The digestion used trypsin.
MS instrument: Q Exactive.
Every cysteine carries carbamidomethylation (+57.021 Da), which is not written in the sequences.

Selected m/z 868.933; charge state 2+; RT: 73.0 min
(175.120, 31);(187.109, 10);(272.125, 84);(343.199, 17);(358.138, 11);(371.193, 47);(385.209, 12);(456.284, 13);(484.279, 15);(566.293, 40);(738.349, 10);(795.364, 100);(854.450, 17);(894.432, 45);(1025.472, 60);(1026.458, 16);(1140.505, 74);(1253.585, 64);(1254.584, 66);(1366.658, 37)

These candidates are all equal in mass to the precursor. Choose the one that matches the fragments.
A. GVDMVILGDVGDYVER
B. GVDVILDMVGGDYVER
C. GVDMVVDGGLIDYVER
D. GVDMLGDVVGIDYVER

B, sequence GVDVILDMVGGDYVER. In terms of matched b and y ions, the counts are 4 for A, 12 for B, 3 for C and 3 for D.

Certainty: 0.99
Interpreted peaks: [(175.120, "y1"), (272.125, "b3"), (343.199, "a4"), (371.193, "b4"), (456.284, "a5"), (484.279, "b5"), (566.293, "y4"), (738.349, "y6"), (795.364, "y7"), (894.432, "y8"), (1025.472, "y9"), (1140.505, "y10"), (1253.585, "y11"), (1254.584, "y11 isotope"), (1366.658, "y12")]